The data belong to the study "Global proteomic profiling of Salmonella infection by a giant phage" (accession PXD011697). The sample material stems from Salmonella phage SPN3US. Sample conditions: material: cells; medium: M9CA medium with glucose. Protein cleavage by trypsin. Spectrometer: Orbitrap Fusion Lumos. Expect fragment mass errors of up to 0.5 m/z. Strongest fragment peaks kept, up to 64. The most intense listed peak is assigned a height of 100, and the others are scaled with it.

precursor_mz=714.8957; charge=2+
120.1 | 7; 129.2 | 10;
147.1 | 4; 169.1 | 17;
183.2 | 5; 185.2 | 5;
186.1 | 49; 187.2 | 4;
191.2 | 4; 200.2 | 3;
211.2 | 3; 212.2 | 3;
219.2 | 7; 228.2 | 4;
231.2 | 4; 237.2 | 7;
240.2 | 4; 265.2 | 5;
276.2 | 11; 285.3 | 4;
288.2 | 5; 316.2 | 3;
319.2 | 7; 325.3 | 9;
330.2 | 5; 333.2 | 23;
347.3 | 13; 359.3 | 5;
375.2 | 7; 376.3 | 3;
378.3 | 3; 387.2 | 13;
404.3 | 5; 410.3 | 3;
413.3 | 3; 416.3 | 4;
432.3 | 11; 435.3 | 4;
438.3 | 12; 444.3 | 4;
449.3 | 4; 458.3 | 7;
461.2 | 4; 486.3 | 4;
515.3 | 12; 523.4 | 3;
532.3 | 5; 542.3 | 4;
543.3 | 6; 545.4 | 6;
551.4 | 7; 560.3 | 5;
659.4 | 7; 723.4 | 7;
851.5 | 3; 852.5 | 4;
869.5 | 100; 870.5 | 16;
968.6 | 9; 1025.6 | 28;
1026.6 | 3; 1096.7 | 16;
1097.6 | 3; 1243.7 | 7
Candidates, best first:
  GQFAGVPLNLLGDK	99%
Modified residues: none; Error: -0.3 ppm; Matched intensity: 67%; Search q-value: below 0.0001
Peak assignments:
869.5 y8
186.1 b2
1025.6 y10
333.2 b3
169.1 b2-NH3
1096.7 y11
870.5 y8 iso1
387.2 b4-NH3
432.3 y4
129.2 y1-H2O
968.6 y9
120.1 Imm-F
659.4 y6
1243.7 y12
319.2 y3
545.4 y5
543.3 b6-NH3
404.3 b4
560.3 b6
532.3 a6
852.5 y8-NH3
542.3 b6-H2O
444.3 b5-NH3
435.3 y8²⁺
461.2 b5
147.1 y1
316.2 b3-NH3
1097.6 y11 iso1
851.5 y8-H2O
1026.6 y10 iso1